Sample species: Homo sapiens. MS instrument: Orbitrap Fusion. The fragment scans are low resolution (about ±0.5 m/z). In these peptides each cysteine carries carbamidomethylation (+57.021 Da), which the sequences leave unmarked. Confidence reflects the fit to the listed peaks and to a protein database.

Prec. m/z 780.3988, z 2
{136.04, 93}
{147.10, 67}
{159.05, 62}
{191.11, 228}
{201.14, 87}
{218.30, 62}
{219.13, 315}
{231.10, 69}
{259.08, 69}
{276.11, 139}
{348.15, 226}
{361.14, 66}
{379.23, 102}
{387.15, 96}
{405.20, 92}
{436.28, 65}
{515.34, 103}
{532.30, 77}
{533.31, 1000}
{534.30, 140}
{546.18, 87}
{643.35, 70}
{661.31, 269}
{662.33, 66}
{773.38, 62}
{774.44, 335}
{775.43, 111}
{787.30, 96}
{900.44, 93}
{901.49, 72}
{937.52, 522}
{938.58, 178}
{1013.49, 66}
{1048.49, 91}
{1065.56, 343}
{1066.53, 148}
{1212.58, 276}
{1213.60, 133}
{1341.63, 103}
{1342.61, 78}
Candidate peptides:
1) FAEFQYLQPGPPR[Label:13C(6)15N(4)]: confident
Backbone bonds with an ion: 9 of 12; Protein: Cell cycle and apoptosis regulator protein 2 (CCAR2, Q8N163); Protein positions: 405-417
Labelled peaks: y5 at 533.31, y8 at 937.52, y9 at 1065.56, y7 at 774.44, b2 at 219.13, y10 at 1212.58, y6 at 661.31, a2 at 191.11, b3 at 348.15, y8 isotope at 938.58, y9 isotope at 1066.53, y5 isotope at 534.30, y10 isotope at 1213.60, y7 isotope at 775.43, y5-H2O at 515.34, y11 at 1341.63, y3 at 379.23, immonium Y at 136.04, y9-NH3 at 1048.49, b2-H2O at 201.14, y11 isotope at 1342.61, y6-H2O at 643.35, y3-H2O at 361.14, y4 at 436.28